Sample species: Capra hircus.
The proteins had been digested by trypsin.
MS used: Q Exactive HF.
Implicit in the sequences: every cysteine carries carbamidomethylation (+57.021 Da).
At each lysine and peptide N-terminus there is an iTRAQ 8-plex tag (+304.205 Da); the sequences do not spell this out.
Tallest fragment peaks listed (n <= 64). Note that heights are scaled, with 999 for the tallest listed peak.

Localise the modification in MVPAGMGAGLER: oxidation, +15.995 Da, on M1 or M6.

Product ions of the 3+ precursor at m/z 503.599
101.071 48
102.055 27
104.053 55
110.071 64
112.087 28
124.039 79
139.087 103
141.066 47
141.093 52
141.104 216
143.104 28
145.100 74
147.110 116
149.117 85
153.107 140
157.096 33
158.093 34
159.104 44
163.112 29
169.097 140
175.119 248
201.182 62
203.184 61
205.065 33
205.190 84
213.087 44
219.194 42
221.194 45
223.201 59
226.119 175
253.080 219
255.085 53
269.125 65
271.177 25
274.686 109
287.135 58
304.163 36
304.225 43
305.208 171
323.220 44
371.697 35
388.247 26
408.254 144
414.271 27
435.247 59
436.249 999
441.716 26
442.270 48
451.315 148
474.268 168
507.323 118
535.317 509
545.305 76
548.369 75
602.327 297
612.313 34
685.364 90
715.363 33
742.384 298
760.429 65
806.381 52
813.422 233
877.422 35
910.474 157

When tested against b1 at 436.249, b2 at 535.317 and b5 at 760.429, the placement at M6 holds and the placement at M1 does not. The site turns out to be M6: MVPAGM(+15.99)GAGLER.

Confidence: 99%
Peaks accounted for: imm E 102.055, imm M 104.053, imm R-NH3 112.087, internal PA-CO 141.104, y1-NH3 158.093, internal PA 169.097, y1 175.119, internal GM(+15.99) 205.065, internal PAG 226.119, y2-NH3 287.135, y2 304.163, a1 408.254, b1 436.249, y4 474.268, a2 507.323, b2 535.317, y5 545.305, y6 602.327, y7-CH4SO 685.364, y8-CH4SO 742.384, b5 760.429, y8 806.381, y9-CH4SO 813.422, y9 877.422, y10-CH4SO 910.474